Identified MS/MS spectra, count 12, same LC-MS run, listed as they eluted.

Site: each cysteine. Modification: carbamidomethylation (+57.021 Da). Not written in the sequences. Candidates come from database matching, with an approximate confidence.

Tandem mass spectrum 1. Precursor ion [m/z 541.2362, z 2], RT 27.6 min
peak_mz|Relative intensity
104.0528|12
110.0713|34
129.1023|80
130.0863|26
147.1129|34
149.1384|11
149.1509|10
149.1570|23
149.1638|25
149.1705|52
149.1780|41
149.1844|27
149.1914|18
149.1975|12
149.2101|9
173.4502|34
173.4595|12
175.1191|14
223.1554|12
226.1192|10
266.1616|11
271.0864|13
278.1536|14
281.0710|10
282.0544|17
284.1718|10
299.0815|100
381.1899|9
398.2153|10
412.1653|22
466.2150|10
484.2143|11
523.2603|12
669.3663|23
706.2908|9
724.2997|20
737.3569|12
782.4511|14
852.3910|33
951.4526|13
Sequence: NDKEEGMMK - 99%
Share of listed intensity explained: 29%; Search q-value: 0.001
Explained peaks:
104.0528: imm M
129.1023: y1-H2O
130.0863: y1-NH3
147.1129: y1
278.1536: y2
466.2150: y4
484.2143: y8^2
706.2908: y6-H2O
724.2997: y6
852.3910: y7

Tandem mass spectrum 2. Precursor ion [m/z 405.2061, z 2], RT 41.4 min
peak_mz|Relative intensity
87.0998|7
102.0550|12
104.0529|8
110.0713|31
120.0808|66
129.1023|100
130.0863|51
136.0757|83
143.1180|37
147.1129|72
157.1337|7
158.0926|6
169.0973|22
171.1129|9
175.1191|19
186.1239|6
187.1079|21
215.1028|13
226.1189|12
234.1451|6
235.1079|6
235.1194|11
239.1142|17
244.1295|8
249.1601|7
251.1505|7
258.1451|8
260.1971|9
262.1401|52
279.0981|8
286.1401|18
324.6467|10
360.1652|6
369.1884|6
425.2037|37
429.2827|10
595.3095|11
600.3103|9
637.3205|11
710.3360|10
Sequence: VDGIYDK - 99%
Share of listed intensity explained: 62%; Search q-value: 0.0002
Explained peaks:
129.1023: y1-H2O
130.0863: y1-NH3
136.0757: imm Y
143.1180: internal GI-CO
147.1129: y1
171.1129: internal GI
187.1079: a2
215.1028: b2
244.1295: a3
262.1401: y2
279.0981: internal YD
286.1401: internal DGI
425.2037: y3
595.3095: y5
710.3360: y6

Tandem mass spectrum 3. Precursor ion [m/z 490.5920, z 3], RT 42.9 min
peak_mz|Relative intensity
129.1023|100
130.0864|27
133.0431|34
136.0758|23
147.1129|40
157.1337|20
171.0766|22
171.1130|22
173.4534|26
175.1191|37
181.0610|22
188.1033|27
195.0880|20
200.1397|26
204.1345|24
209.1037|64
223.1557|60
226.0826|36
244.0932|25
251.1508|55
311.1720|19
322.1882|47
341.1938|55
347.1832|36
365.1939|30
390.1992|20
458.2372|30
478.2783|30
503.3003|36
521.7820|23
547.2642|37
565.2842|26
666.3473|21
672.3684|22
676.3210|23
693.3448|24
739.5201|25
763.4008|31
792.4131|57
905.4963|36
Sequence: ENIAHIVQSHHGK - 99%
Share of listed intensity explained: 41%; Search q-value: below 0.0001
Explained peaks:
129.1023: y1-H2O
130.0864: y1-NH3
147.1129: y1
204.1345: y2
226.0826: b2-H2O
244.0932: b2
322.1882: internal IAH
341.1938: y3
478.2783: internal HIVQ
521.7820: y9^2
547.2642: b5-H2O
676.3210: y6-NH3
693.3448: y6
792.4131: y7

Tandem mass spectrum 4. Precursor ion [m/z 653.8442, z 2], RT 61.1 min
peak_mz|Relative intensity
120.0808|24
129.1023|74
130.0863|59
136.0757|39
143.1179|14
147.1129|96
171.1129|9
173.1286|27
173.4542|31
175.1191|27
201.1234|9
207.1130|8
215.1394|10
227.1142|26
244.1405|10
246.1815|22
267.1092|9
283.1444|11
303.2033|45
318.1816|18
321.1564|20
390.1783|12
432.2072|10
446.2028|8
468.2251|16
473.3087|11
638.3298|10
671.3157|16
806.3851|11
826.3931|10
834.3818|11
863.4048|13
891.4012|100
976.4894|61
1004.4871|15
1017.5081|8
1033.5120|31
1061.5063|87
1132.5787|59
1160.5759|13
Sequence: SRYYTYGIGVK - 99%
Share of listed intensity explained: 77%; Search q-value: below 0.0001
Explained peaks:
129.1023: y1-H2O
130.0863: y1-NH3
136.0757: imm Y
143.1179: internal GI-CO
147.1129: y1
171.1129: internal GI
227.1142: b2-NH3
244.1405: b2
246.1815: y2
303.2033: y3
390.1783: b3-NH3
446.2028: b7^2
473.3087: y5
671.3157: b5
806.3851: a6
834.3818: b6
863.4048: a7
891.4012: b7
976.4894: a8
1004.4871: b8
1033.5120: a9
1061.5063: b9
1132.5787: a10
1160.5759: b10

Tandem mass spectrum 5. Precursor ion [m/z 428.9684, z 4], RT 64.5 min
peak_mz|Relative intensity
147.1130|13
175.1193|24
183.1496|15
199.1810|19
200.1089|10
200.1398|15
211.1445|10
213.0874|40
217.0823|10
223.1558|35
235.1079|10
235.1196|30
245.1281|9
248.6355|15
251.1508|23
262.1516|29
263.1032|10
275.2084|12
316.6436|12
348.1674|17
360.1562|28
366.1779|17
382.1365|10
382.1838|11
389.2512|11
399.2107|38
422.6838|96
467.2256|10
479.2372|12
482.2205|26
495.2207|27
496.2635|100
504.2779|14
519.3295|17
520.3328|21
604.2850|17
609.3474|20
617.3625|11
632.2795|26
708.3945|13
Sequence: HIDEHPDFILPHSR - 99%
Share of listed intensity explained: 79%; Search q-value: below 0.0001
Explained peaks:
175.1193: y1
183.1496: internal LP-CO
200.1089: y3^2
211.1445: internal LP
213.0874: internal PD
223.1558: a2
235.1079: internal DF-CO
235.1196: internal HP
245.1281: y2-NH3
248.6355: y4^2
251.1508: b2
262.1516: y2
263.1032: internal DF
316.6436: b5^2
348.1674: b3-H2O
360.1562: internal PDF
366.1779: b3
382.1365: internal DEH
382.1838: y3-NH3
399.2107: y3
422.6838: b7^2
467.2256: a4
479.2372: y4-NH3
495.2207: b4
496.2635: y4
604.2850: a5
609.3474: y5
632.2795: b5

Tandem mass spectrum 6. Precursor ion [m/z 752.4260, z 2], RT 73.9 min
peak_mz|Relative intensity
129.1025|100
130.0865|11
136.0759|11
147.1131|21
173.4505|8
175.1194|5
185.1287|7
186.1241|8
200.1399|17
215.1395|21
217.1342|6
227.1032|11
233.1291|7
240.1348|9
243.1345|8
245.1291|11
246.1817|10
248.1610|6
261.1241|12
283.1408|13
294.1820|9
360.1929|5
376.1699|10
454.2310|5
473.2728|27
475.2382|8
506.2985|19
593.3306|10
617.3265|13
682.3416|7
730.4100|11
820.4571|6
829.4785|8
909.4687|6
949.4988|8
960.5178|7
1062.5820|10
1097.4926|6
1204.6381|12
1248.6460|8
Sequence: EIAKLENISPYVK - 99%
Share of listed intensity explained: 49%; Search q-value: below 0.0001
Explained peaks:
129.1025: y1-H2O
130.0865: y1-NH3
136.0759: imm Y
147.1131: y1
215.1395: a2
243.1345: b2
246.1817: y2
360.1929: internal PYV
506.2985: y4
593.3306: y5
820.4571: y7
949.4988: y8
1062.5820: y9
Apparently also in the isolation window: DGKPFMVLGSPGATK, 2+, precursor 752.89. Ions: y2 248.1610, y5 473.2728, y7 617.3265, y8 730.4100, y9 829.4785, y10 960.5178, y12 1204.6381

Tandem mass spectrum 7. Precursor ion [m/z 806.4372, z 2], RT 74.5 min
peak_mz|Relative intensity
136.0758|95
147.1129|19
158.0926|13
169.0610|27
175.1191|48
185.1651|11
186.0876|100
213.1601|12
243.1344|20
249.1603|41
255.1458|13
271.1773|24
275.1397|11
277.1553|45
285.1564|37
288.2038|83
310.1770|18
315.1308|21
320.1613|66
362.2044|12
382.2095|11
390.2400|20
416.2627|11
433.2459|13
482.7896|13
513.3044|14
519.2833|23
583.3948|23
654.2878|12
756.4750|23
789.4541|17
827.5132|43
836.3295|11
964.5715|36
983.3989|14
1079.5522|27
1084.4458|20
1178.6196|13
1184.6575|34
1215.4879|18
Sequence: ANELGYHAQVILAGR - 99%
Share of listed intensity explained: 46%; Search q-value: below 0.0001
Explained peaks:
136.0758: imm Y
158.0926: a2
169.0610: b2-NH3
175.1191: y1
185.1651: internal VI-CO
186.0876: b2
213.1601: internal VI
243.1344: internal EL
315.1308: b3
416.2627: y4
482.7896: y9^2
756.4750: y7
827.5132: y8
964.5715: y9
1184.6575: y11
Apparently also in the isolation window: GQVLMTFDDDETNK, 2+, precursor 806.86. Ions: y1 147.1129, b3 285.1564, y3 362.2044, y7 836.3295, y8 983.3989, y9 1084.4458, y10 1215.4879

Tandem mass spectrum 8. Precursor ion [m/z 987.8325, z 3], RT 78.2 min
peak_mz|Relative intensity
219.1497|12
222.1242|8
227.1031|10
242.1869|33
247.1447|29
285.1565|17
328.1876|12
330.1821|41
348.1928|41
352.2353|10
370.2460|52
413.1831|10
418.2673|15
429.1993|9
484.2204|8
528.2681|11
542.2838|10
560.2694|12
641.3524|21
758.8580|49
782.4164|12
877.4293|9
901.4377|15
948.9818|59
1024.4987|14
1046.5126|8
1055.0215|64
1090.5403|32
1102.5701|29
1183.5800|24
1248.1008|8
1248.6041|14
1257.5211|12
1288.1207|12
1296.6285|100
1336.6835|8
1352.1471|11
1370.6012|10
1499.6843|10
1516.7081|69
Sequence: LKQPEWAPDFGERAPHPTAGVTAIGCR - 90%
Share of listed intensity explained: 54%; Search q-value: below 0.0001
Explained peaks:
227.1031: internal PE
242.1869: b2
352.2353: b3-H2O
370.2460: b3
413.1831: internal PEW
484.2204: internal PEWA
782.4164: b6
948.9818: y18^2
1046.5126: y20-NH3^2
1055.0215: y20^2
1090.5403: y21^2
1102.5701: y11
1183.5800: y22^2
1248.1008: y23^2
1248.6041: y23^2 isotope
1288.1207: y24-NH3^2
1296.6285: y24^2
1336.6835: y13
1352.1471: y25-NH3^2

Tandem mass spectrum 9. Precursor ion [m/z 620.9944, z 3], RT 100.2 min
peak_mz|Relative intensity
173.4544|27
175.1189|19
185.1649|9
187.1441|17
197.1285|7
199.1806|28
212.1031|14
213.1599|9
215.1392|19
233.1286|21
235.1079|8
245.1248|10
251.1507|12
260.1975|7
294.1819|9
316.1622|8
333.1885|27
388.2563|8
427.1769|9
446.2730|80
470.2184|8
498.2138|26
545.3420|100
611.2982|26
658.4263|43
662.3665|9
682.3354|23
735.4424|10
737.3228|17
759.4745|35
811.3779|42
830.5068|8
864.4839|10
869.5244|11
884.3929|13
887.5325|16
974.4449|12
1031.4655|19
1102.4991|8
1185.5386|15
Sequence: AMSHALAEYGATLVLASR - 99%
Share of listed intensity explained: 76%; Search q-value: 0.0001
Explained peaks:
175.1189: y1
185.1649: internal LV-CO
187.1441: internal TL-CO
197.1285: internal TL-H2O
213.1599: internal LV
215.1392: internal TL
245.1248: y2-NH3
316.1622: y3-NH3
333.1885: y3
427.1769: b4
446.2730: y4
470.2184: a5
498.2138: b5
545.3420: y5
611.2982: b6
658.4263: y6
682.3354: b7
759.4745: y7
811.3779: b8
830.5068: y8
869.5244: y9-H2O
887.5325: y9
974.4449: b9
1031.4655: b10
1102.4991: b11
1185.5386: b12-H2O

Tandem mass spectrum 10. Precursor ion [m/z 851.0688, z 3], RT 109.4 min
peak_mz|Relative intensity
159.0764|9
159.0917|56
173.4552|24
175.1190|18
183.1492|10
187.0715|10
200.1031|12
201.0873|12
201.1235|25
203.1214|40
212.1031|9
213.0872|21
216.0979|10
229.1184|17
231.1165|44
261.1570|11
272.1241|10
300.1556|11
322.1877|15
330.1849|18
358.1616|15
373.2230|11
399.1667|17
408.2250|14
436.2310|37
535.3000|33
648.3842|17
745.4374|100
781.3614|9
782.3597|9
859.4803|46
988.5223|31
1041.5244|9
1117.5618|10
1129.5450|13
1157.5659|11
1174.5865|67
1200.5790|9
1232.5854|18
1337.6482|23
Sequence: VMVAEATNPDWYGEENPLVNFR - 99%
Share of listed intensity explained: 78%; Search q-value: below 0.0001
Explained peaks:
159.0764: internal GE-CO
159.0917: imm W
175.1190: y1
187.0715: internal GE
201.0873: internal AE
203.1214: a2
212.1031: internal NP
213.0872: internal PD
216.0979: internal TN
231.1165: b2
272.1241: internal AEA
300.1556: internal VAE
322.1877: y2
330.1849: b3
373.2230: y6^2
399.1667: internal PDW
436.2310: y3
535.3000: y4
648.3842: y5
745.4374: y6
859.4803: y7
988.5223: y8
1117.5618: y9
1157.5659: y10-NH3
1174.5865: y10
1337.6482: y11

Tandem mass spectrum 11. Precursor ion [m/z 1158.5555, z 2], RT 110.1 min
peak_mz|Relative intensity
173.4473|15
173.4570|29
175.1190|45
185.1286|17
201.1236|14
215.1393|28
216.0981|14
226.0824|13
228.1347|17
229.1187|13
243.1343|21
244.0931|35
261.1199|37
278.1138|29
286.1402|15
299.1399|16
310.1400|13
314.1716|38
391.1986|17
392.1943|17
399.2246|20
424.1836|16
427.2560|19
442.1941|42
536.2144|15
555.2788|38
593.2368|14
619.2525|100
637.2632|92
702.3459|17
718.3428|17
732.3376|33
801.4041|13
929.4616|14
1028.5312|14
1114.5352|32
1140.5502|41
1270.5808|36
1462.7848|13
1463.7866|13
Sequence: LGIDVTSDQVFPTENLYYNQ - 90%
Share of listed intensity explained: 18%; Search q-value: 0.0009
Explained peaks:
244.0931: y2-NH3
261.1199: y2
399.2246: b4
424.1836: y3
801.4041: b8
929.4616: b9
1028.5312: b10
1270.5808: y10-H2O

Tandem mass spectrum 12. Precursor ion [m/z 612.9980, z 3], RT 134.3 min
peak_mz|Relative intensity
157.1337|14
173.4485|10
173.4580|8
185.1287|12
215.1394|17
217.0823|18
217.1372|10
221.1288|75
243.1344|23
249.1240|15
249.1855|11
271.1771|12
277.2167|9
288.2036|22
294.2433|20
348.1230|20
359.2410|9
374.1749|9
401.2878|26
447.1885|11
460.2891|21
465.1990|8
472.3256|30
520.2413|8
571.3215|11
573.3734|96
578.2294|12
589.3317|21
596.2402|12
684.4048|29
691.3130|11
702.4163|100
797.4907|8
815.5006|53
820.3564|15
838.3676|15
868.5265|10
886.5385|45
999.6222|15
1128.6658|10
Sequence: TFSEMIELALETAIRI - 99%
Share of listed intensity explained: 84%; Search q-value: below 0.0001
Explained peaks:
157.1337: internal LA-CO
185.1287: internal LA
215.1394: internal IE-CO
217.0823: internal SE
221.1288: a2
243.1344: internal IE
249.1240: b2
271.1771: y2-NH3
288.2036: y2
348.1230: internal SEM
374.1749: internal EMI
401.2878: y3
447.1885: b4-H2O
465.1990: b4
472.3256: y4
573.3734: y5
578.2294: b5-H2O
596.2402: b5
684.4048: y6-H2O
691.3130: b6-H2O
702.4163: y6
797.4907: y7-H2O
815.5006: y7
820.3564: b7-H2O
838.3676: b7
868.5265: y8-H2O
886.5385: y8
999.6222: y9
1128.6658: y10

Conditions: The sample originates from Fusobacterium nucleatum subsp. nucleatum ATCC 23726. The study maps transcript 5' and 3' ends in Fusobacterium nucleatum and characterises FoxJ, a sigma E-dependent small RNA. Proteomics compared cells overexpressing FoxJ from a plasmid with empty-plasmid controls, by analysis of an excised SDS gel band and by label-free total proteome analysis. Recorded for this sample: strain: ATCC 23726; material: cells; genome: NZ_CP028109.1. Digested with trypsin. Instrument: Orbitrap Fusion; fragmentation: HCD.